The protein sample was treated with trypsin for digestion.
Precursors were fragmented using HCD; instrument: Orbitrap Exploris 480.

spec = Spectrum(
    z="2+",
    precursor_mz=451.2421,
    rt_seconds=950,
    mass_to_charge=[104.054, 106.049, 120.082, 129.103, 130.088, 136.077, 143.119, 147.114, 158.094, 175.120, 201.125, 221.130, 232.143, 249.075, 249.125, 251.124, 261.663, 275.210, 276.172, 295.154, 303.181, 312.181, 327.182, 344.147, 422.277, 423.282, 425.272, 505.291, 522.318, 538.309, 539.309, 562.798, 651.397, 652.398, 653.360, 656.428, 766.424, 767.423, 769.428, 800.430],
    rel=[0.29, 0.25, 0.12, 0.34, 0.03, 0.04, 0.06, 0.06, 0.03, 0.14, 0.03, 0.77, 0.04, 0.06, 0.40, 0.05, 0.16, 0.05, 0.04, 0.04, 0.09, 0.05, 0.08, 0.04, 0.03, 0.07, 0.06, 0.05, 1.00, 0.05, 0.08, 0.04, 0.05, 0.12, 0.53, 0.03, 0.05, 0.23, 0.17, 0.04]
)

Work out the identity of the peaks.
104.05: imm M; 120.08: imm F; 158.09: y1-NH3; 175.12: y1; 221.13: a2; 249.13: b2; 261.66: y4^2; 295.15: y2-NH3; 312.18: y2; 327.18: y5^2; 505.29: y4-NH3; 522.32: y4; 653.36: y5; 800.43: y6

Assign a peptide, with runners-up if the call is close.
TFMPIHR
Conf.: 99%
Runners-up: none in contention

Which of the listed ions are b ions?
b2.

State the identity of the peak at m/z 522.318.
For m/z 522.318, the assignment is y4: the last 4 residues (PIHR), charge 1+.